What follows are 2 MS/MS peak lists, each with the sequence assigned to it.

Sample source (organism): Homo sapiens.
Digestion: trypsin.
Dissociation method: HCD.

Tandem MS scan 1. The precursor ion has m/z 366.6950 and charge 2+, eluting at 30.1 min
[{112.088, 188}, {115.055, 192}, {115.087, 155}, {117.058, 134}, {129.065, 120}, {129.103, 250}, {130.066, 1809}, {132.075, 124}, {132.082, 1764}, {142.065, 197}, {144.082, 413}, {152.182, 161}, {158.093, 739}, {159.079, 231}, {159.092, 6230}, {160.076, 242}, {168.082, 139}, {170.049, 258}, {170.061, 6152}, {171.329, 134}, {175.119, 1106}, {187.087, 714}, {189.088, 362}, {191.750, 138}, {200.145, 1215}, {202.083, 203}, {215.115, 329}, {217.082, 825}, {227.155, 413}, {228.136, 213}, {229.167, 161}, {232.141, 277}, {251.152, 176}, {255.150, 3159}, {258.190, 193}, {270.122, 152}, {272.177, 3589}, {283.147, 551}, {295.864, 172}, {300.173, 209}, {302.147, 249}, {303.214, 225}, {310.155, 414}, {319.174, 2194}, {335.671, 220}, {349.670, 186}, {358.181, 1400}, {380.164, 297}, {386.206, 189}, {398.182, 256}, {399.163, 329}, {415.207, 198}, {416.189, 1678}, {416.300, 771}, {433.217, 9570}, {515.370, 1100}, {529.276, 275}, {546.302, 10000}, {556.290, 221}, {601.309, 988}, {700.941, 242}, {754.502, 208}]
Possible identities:
  WLNSGR: 99%
Modified residues: none
Molecular formula: C32H49N11O9
Protein match: Alpha-adducin (ADD1, P35611)
Taxon: Homo sapiens
Peak identities: y(5) 546.302, y(4) 433.217, immonium W 159.092, a(2) 272.177, y(3) 319.174, y(4)-NH3 416.189, precursor-NH3²⁺ 358.181, y(1) 175.119, y(1)-NH3 158.093, y(2)-NH3 215.115, y(2) 232.141, y(5)-NH3 529.276, y(3)-NH3 302.147, int LN 228.136, b(2) 300.173, int NS 202.083, y(4)-H2O 415.207, immonium R-NH3 112.088

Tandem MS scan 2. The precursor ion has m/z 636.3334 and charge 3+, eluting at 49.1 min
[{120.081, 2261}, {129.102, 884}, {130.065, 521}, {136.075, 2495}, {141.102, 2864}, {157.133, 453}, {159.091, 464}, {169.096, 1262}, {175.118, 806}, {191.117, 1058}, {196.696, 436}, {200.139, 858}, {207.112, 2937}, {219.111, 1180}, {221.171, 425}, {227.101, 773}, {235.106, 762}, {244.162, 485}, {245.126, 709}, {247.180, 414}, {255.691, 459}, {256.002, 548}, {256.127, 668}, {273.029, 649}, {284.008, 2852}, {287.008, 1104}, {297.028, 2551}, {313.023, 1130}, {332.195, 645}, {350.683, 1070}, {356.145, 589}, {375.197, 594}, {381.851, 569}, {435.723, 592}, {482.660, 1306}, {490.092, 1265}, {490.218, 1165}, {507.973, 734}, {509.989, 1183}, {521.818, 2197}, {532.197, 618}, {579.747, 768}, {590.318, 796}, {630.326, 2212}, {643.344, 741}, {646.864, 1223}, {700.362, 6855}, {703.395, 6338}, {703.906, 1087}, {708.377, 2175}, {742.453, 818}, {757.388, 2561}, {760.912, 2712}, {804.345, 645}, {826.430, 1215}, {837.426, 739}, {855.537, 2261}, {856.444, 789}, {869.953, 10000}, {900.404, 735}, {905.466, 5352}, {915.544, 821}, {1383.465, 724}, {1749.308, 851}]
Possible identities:
  PASMDLLRPHWLEVSR: 99%
Modified residues: none
Molecular formula: C85H135N25O23S
Protein match: Lck-interacting transmembrane adapter 1 (LIME1, Q9H400)
Taxon: Homo sapiens
Peak identities: y(14)²⁺ 869.953, b(12)-H2O²⁺ 700.362, y(11)²⁺ 703.395, y(15)²⁺ 905.466, a(2) 141.102, y(12)²⁺ 760.912, precursor-H2O³⁺ 630.326, b(2) 169.096, y(10)²⁺ 646.864, y(13)²⁺ 826.430, y(1) 175.118, y(9)²⁺ 590.318, y(2)-NH3 245.126, b(3) 256.127, immonium W 159.091